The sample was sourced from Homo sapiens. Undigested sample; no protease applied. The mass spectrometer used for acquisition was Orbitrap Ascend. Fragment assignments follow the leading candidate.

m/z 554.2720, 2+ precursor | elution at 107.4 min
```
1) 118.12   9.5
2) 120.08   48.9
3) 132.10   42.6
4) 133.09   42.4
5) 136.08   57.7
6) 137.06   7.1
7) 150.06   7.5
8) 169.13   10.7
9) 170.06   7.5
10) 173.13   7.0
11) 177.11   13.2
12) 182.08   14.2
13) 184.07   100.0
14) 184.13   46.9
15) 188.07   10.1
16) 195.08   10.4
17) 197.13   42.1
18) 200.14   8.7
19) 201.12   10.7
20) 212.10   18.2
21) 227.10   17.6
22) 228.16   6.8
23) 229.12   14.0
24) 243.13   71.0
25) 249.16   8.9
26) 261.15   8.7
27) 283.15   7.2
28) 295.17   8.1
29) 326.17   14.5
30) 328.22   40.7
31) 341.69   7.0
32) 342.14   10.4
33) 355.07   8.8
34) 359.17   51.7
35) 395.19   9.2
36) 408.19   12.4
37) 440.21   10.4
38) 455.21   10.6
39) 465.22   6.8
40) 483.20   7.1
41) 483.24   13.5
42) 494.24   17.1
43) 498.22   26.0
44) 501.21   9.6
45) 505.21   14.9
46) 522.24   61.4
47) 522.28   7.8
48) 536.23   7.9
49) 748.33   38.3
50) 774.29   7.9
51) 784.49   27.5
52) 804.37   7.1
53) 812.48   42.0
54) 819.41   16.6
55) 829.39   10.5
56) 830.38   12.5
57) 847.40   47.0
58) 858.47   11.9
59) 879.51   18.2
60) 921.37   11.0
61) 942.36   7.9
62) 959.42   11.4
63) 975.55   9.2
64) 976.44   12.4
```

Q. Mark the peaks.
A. y1 +L (132.10); y2 +E (261.15); b2 +NP (212.10); b3 +F (359.17); b4 +Y (522.24); b6 +PE (748.33); b7 +V (847.40); b8 +E (976.44); y2-H2O (243.13); b2-NH3 (195.08); b3-NH3 (342.14); b4-NH3 (505.21); b7-H2O (829.39); b7-NH3 (830.38); b8-NH3 (959.42); a4 (494.24); a7 (819.41); internal EV-CO (201.12); internal PE (227.10); internal EV (229.12); internal PEV (326.17); internal PFY (408.19); internal PEVE (455.21); imm F (120.08); imm Y (136.08)

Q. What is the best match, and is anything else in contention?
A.
* NPFYPEVEL: 99%

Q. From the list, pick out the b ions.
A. b2, b3, b4, b6, b7 and b8.